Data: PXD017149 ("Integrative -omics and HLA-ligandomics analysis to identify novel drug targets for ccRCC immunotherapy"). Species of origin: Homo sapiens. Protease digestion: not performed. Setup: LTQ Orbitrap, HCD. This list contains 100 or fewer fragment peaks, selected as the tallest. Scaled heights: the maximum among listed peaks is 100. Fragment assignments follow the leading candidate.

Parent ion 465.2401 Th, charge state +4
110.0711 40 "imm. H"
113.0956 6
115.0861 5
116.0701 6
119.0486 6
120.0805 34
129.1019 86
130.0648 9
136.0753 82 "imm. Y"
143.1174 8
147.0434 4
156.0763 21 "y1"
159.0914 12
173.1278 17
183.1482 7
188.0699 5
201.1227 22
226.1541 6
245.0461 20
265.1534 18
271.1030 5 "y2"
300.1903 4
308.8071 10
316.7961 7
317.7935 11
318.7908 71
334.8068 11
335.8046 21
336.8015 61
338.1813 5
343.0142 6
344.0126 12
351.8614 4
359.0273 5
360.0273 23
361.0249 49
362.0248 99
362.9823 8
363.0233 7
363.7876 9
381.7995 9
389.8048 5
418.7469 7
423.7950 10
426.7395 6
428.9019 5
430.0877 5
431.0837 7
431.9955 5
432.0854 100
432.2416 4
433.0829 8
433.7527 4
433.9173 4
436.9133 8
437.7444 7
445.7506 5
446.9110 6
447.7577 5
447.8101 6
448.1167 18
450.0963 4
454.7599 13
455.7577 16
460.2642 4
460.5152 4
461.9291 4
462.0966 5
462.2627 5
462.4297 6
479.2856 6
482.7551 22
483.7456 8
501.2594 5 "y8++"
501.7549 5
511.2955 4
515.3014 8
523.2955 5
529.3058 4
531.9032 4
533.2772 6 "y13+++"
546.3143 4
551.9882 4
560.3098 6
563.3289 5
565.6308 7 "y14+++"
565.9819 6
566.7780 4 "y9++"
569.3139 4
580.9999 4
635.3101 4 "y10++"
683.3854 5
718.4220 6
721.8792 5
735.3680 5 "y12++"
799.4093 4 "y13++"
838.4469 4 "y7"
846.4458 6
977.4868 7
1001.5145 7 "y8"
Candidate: YPKSLHMYANRLLDH
Estimated probability: 0.99
Modifications: none; Formula: C84H128N24O22S; Monoisotopic mass: 1856.9356 Da; Precursor error: -2.3 ppm; Intensity explained: 15%; Cleavages seen: 9 of 14; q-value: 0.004; Source protein: Apolipoprotein B-100 (APOB, P04114); Protein positions: 1200-1214; Taxon: Homo sapiens; Measured neutral mass: 1856.931 Da; Order not fixed by the main ion series: S4-L5, A9-L13